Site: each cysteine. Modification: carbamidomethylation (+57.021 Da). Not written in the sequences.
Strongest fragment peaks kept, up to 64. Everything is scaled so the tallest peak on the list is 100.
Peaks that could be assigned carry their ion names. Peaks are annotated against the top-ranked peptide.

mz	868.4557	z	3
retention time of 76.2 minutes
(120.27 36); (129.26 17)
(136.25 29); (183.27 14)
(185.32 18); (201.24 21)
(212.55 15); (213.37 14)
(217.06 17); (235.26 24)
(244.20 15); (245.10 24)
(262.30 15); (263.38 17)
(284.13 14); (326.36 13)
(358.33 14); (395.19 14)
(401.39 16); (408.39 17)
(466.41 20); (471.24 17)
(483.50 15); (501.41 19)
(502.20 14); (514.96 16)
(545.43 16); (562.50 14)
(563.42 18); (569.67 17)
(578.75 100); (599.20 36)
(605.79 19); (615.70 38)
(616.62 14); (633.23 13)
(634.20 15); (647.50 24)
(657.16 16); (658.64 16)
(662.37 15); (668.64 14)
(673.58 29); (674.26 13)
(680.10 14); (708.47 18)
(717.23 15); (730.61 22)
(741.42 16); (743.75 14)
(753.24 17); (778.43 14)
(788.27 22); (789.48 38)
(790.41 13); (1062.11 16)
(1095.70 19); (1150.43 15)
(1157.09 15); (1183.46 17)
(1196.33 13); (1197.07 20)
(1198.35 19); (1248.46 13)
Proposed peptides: unidentified

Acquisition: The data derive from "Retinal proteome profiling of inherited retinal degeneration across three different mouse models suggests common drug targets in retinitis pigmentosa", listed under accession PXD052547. Source organism: Mus musculus. Recorded for this sample: material: retina; genotype: RhoP23H/WT heterozygous; health: retinitis pigmentosa model (autosomal dominant). Digested with trypsin. Recorded with HCD fragmentation (instrument: Orbitrap Fusion Lumos). Fragment tolerance: 0.5 m/z.